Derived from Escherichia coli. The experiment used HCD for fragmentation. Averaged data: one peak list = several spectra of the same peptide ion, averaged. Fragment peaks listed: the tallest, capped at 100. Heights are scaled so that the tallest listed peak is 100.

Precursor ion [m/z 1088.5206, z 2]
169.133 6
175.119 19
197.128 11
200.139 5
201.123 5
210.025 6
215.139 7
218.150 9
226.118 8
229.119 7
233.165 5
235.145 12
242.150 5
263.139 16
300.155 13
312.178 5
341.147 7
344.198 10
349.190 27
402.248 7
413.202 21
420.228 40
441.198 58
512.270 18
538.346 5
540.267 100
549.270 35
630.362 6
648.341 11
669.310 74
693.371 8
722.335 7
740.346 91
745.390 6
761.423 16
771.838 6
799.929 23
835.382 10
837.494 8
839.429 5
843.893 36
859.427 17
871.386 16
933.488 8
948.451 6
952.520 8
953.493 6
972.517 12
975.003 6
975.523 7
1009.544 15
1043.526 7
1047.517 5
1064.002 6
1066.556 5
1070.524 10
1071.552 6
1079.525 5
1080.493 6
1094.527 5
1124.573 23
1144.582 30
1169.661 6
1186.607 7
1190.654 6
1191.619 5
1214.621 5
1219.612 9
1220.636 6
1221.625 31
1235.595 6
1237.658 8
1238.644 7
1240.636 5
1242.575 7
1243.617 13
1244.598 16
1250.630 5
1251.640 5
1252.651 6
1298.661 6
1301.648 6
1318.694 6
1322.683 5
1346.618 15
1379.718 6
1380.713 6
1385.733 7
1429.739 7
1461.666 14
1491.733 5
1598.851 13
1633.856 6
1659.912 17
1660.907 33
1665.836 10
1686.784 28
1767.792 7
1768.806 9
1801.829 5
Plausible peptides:
  VYLNPQDC(+57.02)S(+27.99)VINDEVLNR (firm)
PTMs: carbamidomethylation on C8 and formylation on S9
Chemical formula: C92H146N26O33S
Order not fixed by the main ion series: V1-Y2, L3-N4, P5-Q6, S9-V10, E14-V15, L16-N17
Marked peaks:
175.119: y1
235.145: a2
263.139: b2
402.248: y3
630.362: y5
722.335: y12-H2O^2
745.390: y6
835.382: y14-NH3^2
843.893: y14^2
859.427: y7
948.451: y16-H2O^2
972.517: y8
1079.525: p-H2O^2
1186.607: y10
1346.618: y11
1461.666: y12
1686.784: y14